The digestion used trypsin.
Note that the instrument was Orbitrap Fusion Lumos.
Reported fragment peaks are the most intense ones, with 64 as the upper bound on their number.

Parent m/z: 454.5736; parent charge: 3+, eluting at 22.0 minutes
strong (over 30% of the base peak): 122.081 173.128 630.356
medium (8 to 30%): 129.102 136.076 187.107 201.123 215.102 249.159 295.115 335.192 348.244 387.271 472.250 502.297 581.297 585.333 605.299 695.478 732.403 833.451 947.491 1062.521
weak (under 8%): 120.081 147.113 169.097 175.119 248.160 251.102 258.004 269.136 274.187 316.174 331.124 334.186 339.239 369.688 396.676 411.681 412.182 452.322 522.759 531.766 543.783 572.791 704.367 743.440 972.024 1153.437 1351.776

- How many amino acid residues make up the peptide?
  12 amino acid residues.

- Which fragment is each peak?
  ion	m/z
imm F	120.08
y1-H2O	129.10
y1	147.11
a2	173.13
internal VD-CO	187.11
b2	201.12
internal VD	215.10
y2	248.16
internal DNT	331.12
y3	335.19
y4	472.25
y9-H2O(2+)	522.76
y9(2+)	531.77
y10(2+)	581.30
y5	585.33
y6	732.40
y7	833.45
y8	947.49
y9	1062.52

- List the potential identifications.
  TVVDNTFLHSTK
Confidence in the match: confident, 99%

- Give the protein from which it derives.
  non-specific serine/threonine protein kinase (SS50377_16642, V6LGB6), residues 333 to 344.

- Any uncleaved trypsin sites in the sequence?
  No missed sites.

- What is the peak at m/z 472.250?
  m/z: 472.250 | Ion: y4 | Description: the last 4 residues (HSTK), charge 1+

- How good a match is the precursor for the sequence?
  Calc. m/z 454.5735, error +0.2 ppm.